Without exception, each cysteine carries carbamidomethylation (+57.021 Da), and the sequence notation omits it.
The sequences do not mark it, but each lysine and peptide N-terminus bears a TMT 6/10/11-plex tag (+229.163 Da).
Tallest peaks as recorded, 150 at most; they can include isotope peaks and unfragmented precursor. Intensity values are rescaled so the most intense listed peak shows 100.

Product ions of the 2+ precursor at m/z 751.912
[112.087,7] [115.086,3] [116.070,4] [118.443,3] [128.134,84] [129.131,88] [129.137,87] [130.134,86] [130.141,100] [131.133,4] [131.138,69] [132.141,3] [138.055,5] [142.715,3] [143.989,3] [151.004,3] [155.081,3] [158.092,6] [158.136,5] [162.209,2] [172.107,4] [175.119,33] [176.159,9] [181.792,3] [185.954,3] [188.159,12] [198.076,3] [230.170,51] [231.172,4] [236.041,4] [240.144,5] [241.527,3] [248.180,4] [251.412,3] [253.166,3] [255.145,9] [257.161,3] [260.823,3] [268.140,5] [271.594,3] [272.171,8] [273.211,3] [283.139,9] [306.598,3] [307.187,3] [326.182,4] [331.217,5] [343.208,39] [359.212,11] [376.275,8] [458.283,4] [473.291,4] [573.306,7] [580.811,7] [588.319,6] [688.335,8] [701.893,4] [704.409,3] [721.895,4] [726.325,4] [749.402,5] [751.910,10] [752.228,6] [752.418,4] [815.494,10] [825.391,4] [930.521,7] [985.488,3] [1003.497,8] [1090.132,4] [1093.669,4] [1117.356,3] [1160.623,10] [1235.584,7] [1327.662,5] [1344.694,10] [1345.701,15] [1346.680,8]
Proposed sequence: EVDDKDAPR (confidence 0.99)
Elemental formula: C58[13C]8H109N15[15N]2O22
Calculated monoisotopic mass: 1501.8142 Da
Share of listed intensity explained: 77%
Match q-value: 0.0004
Stretches of unproven order: K5-D6
Annotation: 112.087 -> R-NH3 immonium, 128.134 -> tag reporter, 129.131 -> tag reporter, 129.137 -> tag reporter, 130.134 -> tag reporter, 130.141 -> tag reporter, 131.133 -> tag reporter, 131.138 -> tag reporter, 132.141 -> tag reporter+i, 158.092 -> y1-NH3, 175.119 -> y1, 230.170 -> cleaved tag, 231.172 -> cleaved tag+i, 255.145 -> y2-NH3, 272.171 -> y2, 326.182 -> y3-NH3, 331.217 -> a1, 343.208 -> y3, 359.212 -> b1, 458.283 -> b2, 573.306 -> b3, 580.811 -> b6²⁺, 588.319 -> int DDK, 688.335 -> b4, 751.910 -> precursor²⁺, 752.418 -> precursor²⁺+i, 815.494 -> y5, 930.521 -> y6, 1160.623 -> b6

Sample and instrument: Sample: Homo sapiens. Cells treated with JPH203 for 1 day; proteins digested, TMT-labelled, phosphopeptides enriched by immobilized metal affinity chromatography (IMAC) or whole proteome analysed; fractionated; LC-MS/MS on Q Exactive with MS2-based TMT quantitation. Experimental condition: strain: KKU-213; material: biliary tract cancer cells; extract: whole proteome. Protease used: trypsin. Which instrument? Q Exactive.